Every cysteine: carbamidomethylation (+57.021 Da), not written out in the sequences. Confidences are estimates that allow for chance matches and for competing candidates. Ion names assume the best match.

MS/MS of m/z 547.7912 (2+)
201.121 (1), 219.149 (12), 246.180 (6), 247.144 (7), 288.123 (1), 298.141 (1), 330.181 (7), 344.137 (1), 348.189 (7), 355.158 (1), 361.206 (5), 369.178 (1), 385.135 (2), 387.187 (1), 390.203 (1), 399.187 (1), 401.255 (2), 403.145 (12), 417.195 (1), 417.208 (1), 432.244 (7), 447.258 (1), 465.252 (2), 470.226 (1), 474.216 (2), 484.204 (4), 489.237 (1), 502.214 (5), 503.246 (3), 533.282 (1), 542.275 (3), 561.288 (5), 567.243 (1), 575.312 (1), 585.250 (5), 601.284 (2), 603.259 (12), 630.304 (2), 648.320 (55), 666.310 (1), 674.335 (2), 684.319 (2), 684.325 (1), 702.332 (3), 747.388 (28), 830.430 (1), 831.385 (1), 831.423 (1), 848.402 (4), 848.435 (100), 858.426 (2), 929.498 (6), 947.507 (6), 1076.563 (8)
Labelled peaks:
201.121	int. VT
219.149	a(2)
246.180	y(2)
247.144	b(2)
330.181	b(3)-H2O
348.189	b(3)
361.206	y(3)
387.187	int. VSEA
403.145	int. SEAD
417.195	int. TVSE
432.244	y(4)
447.258	b(4)
465.252	y(9)-H2O²⁺
561.288	y(5)
630.304	y(6)-H2O
648.320	y(6)
747.388	y(7)
830.430	y(8)-H2O
831.385	b(8)-H2O
848.435	y(8)
929.498	y(9)-H2O
947.507	y(9)
Rank 1: FVTVSEADVK (almost certain)
Modified residues: none
Elemental formula: C49H79N11O17
Monoisotopic mass: 1093.5655 Da
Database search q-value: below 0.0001
Observed mass: 1093.568 Da
Stretches of unproven order: V9-K10

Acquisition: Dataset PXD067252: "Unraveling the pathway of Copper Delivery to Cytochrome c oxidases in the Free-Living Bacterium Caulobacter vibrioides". Sample: Caulobacter vibrioides NA1000. The sample: strain: NA1000; material: whole cells. Digested with trypsin. Run on timsTOF Pro.